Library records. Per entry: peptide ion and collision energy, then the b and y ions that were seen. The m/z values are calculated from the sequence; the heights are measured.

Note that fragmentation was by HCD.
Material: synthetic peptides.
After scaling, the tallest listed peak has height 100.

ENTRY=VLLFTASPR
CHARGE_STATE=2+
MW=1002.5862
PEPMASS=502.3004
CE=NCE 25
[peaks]
• 213.160=100 [b2]
• 272.172=4 [y2]
• 326.244=29 [b3]
• 339.682=3 [y6²⁺]
• 359.204=11 [y3]
• 396.224=7 [y7²⁺]
• 430.241=19 [y4]
• 452.766=3 [y8²⁺]
• 473.312=3 [b4]
• 531.289=53 [y5]
• 678.357=62 [y6]
• 791.441=64 [y7]
• 904.525=4 [y8]
$$$$

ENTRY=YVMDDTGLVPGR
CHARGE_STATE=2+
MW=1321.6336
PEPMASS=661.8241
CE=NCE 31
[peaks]
• 175.119=21 [y1]
• 232.140=3 [y2]
• 263.139=55 [b2]
• 329.193=89 [y3]
• 428.262=24 [y4]
• 509.206=3 [b4]
• 541.346=10 [y5]
• 598.367=31 [y6]
• 624.233=2 [b5]
• 699.415=37 [y7]
• 814.442=30 [y8]
• 895.387=2 [b8]
• 929.469=46 [y9]
• 1060.509=100 [y10]
• 1159.578=4 [y11]
$$$$

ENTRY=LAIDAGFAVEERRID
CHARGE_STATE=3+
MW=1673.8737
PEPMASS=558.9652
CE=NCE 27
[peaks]
• 185.128=24 [b2]
• 298.213=2 [b3]
• 413.239=2 [b4]
• 559.331=8 [y4]
• 567.799=2 [y9²⁺]
• 596.309=17 [y10²⁺]
• 631.828=37 [y11²⁺]
• 688.366=1 [b7]
• 689.341=79 [y12²⁺]
• 745.884=100 [y13²⁺]
• 781.402=41 [y14²⁺]
$$$$